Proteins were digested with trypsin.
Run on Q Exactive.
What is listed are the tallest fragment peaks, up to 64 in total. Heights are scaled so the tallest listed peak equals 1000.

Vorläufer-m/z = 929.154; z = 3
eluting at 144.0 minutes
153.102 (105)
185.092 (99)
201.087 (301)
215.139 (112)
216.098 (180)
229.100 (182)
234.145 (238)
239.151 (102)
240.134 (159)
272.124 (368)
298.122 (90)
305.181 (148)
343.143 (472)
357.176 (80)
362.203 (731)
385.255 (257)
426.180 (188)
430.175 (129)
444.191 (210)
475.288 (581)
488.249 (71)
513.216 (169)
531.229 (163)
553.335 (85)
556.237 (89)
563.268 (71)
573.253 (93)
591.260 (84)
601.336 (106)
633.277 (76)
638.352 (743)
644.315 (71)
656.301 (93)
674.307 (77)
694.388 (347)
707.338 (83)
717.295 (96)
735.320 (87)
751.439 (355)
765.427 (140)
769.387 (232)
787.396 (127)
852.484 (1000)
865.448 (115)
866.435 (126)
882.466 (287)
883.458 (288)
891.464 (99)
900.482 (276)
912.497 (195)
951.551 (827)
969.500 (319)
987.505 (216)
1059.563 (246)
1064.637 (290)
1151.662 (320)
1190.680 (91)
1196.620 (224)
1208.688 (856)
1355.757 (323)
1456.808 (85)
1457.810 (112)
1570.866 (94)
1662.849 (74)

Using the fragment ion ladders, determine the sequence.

Converting the precursor at m/z 929.154 (3+) to neutral mass gives 2784.440 Da.

From a start of water plus a proton (19.018), the y ions read from the C-terminal end:
y2 234.145: +215.127 = possibly K + S
y3 305.181: +71.036 = A
y4 362.203: +57.022 = G
y5 475.288: +113.085 = L/I
y6 638.352: +163.064 = Y
y7 751.439: +113.087 = L/I
y8 852.484: +101.045 = T
y9 951.551: +99.067 = V
y10 1064.637: +113.086 = L/I
y11 1151.662: +87.025 = S
y12 1208.688: +57.026 = G
y13 1355.757: +147.069 = F
y14 1456.808: +101.051 = T
y15 1570.866: +114.058 = N
Interval from the last y ion to the full peptide (MH+): 1214.58 = a gap of unknown composition

Take a proton (1.007) as the start and read the b series from the N-terminus:
b(n) 674.307: +673.300 = a gap of unknown composition
b(n) 787.396: +113.089 = L/I
b(n) 900.482: +113.086 = L/I
b(n) 987.505: +87.023 = S

b 987.505 plus y 1570.866 differs from the neutral mass plus two protons by 228.08 = possibly M + P, or N + N

So far the sequence reads <673.300>LLS<228.08>NTFGSLVTLYLGA<215.127>, with masses in place of the unread parts. Each L may be isoleucine.

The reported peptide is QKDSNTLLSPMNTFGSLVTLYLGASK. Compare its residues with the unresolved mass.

673.300 = QKDSNT (calculated 673.303)
228.08 = PM (calculated 228.093)
215.127 = SK (calculated 215.127)
Its calculated mass is 2784.437 Da, and the precursor gives 2784.440.

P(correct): 99%
Identified fragments: 185.092 [int(SP)]; 215.139 [int(TL)]; 216.098 [int(NT)]; 229.100 [int(PM)]; 234.145 [y2]; 239.151 [b2-H2O]; 240.134 [b2-NH3]; 305.181 [y3]; 343.143 [int(PMN)]; 362.203 [y4]; 430.175 [int(SPMN)]; 444.191 [int(PMNT)]; 475.288 [y5]; 556.237 [b5-NH3]; 591.260 [int(PMNTF)]; 638.352 [y6]; 656.301 [b6-H2O]; 674.307 [b6]; 707.338 [b13-NH3²⁺]; 751.439 [y7]; 769.387 [b7-H2O]; 787.396 [b7]; 852.484 [y8]; 882.466 [b8-H2O]; 883.458 [b8-NH3]; 891.464 [y17-NH3²⁺]; 900.482 [b8]; 951.551 [y9]; 969.500 [b9-H2O]; 987.505 [b9]; 1064.637 [y10]; 1151.662 [y11]; 1190.680 [y12-H2O]; 1208.688 [y12]; 1355.757 [y13]; 1456.808 [y14]; 1457.810 [y14+i]; 1570.866 [y15]